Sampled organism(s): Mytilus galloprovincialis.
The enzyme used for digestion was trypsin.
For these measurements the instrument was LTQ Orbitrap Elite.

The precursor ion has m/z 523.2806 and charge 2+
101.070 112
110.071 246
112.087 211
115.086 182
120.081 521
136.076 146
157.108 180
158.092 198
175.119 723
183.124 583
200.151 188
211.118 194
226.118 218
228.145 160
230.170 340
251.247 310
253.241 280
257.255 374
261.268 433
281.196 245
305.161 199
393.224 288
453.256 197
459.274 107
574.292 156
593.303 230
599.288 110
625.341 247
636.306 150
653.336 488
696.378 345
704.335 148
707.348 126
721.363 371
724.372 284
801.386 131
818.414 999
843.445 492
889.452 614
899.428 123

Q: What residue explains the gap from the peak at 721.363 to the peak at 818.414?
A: The separation is 97.051, consistent with proline (P) at residue mass 97.053.

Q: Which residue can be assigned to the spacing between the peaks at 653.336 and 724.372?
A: A gap of 71.036 fits alanine (A), residue mass 71.037.

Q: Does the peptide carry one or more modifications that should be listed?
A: Negative.

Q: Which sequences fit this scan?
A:
#1 RAPQAEAFR (near certain, 99%)

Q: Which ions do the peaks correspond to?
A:
818.414,y7
175.119,y1
889.452,y8
120.081,immonium F
653.336,b6
721.363,y6
696.378,a7
393.224,y3
724.372,b7
625.341,a6
593.303,y5
226.118,int PQ
112.087,immonium R-NH3
305.161,y2-NH3
158.092,y1-NH3
453.256,b4
211.118,b2-NH3
200.151,a2
157.108,y1-H2O
228.145,b2
636.306,b6-NH3
704.335,y6-NH3
801.386,y7-NH3
707.348,b7-NH3
101.070,immonium Q

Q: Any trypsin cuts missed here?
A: The sequence shows 1: after R1.

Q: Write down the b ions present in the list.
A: b2, b4, b6 and b7.

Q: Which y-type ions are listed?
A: y1, y3, y5, y6, y7 and y8.